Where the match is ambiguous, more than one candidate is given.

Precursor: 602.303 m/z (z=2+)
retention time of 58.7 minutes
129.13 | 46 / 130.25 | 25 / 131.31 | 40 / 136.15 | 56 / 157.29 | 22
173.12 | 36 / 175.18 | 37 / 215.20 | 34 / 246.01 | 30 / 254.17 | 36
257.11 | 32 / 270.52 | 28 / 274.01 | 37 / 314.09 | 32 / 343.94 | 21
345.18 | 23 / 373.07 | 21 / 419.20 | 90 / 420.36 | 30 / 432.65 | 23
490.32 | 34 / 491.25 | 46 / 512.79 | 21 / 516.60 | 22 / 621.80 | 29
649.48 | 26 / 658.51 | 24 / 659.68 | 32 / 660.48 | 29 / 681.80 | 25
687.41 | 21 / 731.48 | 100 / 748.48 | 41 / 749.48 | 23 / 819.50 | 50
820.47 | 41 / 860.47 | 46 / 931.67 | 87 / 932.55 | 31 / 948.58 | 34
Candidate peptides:
1. AAIEAVDDPFR | 99%
Calculated monoisotopic mass: 1202.5932 Da
Intensity explained: 24%
Backbone bonds with an ion: 6 of 10
Explained peaks:
* 157.29 = y(1)-H2O
* 175.18 = y(1)
* 419.20 = y(3)
* 420.36 = y(3) iso1
* 649.48 = y(5)
* 748.48 = y(6)
* 749.48 = y(6) iso1
* 819.50 = y(7)
* 948.58 = y(8)

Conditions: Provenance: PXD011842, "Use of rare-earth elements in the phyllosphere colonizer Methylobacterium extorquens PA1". The sample was taken from Methylorubrum extorquens PA1. Enzyme used for proteolysis: trypsin. The peptide ions were fragmented by HCD; the mass spectrometer was Orbitrap Fusion. Low-resolution MS/MS; allow 0.5 m/z on fragment masses.